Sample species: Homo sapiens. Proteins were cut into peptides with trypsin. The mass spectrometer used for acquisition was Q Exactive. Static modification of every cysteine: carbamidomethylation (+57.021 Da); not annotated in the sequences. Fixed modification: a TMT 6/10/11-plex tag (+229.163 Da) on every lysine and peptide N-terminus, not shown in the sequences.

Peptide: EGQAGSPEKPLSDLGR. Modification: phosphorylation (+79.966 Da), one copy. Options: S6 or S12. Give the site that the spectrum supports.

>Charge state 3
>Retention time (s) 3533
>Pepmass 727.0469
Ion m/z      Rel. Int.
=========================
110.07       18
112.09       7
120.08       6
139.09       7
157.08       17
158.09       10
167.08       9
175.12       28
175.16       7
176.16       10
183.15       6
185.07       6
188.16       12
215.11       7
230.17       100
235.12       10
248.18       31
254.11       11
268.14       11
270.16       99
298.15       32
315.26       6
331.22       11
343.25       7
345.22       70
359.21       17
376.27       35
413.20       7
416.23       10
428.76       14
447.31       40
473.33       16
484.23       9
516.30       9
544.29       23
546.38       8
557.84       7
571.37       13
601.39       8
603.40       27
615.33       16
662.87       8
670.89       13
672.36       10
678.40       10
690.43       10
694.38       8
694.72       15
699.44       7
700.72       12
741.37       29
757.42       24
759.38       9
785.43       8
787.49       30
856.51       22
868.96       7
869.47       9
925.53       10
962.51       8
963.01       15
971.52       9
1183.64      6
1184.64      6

Putting the modification on S6 matches y8++ at 557.84, y10++ at 670.89 and y7 at 757.42; putting it on S12 does not. Result: site S6, EGQAGS(+79.97)PEKPLSDLGR.

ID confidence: 0.99
Ions assigned:
mz,ion
230.17,cleaved tag
345.22,y3
741.37,b6-H3PO4
175.12,y1
757.42,y7
544.29,b3
359.21,b1
615.33,b4
694.72,prec-H3PO4+++ 13C
670.89,y10++
331.22,a1
672.36,b5
416.23,b2
158.09,y1-NH3
516.30,a3
869.47,b13-H3PO4++ 13C
694.38,prec-H3PO4+++
662.87,b9-H3PO4++
557.84,y8++
112.09,R-NH3 immonium
868.96,b13-H3PO4++
413.20,internal-PLSD
215.11,y2-NH3